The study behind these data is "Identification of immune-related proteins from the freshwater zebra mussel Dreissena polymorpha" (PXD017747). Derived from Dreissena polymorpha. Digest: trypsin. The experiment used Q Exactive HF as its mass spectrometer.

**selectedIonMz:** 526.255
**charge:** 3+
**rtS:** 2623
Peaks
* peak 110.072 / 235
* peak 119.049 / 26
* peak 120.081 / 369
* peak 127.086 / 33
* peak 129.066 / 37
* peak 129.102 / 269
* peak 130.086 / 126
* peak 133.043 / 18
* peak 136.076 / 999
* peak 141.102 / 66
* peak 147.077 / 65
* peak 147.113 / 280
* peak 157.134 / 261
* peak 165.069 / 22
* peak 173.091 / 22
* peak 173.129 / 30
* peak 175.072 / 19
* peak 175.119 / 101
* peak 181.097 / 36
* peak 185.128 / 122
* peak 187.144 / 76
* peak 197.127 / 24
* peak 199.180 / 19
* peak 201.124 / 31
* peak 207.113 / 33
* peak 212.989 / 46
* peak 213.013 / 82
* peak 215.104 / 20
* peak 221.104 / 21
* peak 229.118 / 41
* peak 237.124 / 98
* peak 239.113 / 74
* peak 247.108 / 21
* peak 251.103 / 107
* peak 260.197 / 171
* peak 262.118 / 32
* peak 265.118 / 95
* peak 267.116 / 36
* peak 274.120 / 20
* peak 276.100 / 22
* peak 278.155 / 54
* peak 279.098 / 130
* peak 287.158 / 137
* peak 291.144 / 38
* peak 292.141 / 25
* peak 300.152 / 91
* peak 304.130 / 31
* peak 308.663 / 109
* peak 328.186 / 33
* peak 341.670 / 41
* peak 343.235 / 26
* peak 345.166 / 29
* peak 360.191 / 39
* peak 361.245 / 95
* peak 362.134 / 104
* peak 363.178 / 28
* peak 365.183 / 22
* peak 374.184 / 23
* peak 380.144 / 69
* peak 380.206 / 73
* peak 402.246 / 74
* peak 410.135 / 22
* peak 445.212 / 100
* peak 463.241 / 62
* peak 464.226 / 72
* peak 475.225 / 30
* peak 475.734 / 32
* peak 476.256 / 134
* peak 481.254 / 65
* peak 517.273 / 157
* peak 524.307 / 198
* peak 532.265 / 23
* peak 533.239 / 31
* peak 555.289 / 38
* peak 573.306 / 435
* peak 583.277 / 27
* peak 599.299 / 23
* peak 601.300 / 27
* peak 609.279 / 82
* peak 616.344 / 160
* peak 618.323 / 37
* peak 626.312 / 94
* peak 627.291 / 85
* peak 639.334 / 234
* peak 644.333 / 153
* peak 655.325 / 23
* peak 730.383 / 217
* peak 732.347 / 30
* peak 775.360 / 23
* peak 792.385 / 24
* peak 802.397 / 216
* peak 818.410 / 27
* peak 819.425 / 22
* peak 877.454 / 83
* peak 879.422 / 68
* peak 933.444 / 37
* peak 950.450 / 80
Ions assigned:
136.076	imm(Y)
147.113	y1
129.102	y1-18
110.072	imm(H)
639.334	y5
802.397	y6
524.307	y4
260.197	y2
130.086	y1-17
362.134	DYT-18 internal
361.245	y3
626.312	b5-18
627.291	b5-17
380.206	b3
464.226	b4-17
380.144	DYT internal
481.254	b4
463.241	b4-18
933.444	y7
363.178	b3-17
343.235	y3-18
775.360	b6
Interpretation: AK(carb)HTYMYDYTIK (0.80); (carb)-AKHTYMYDYTIK (0.10)
Protein match: Vitellogenin domain-containing protein (DPMN_192633, A0A9D4BFA6); Species: Dreissena polymorpha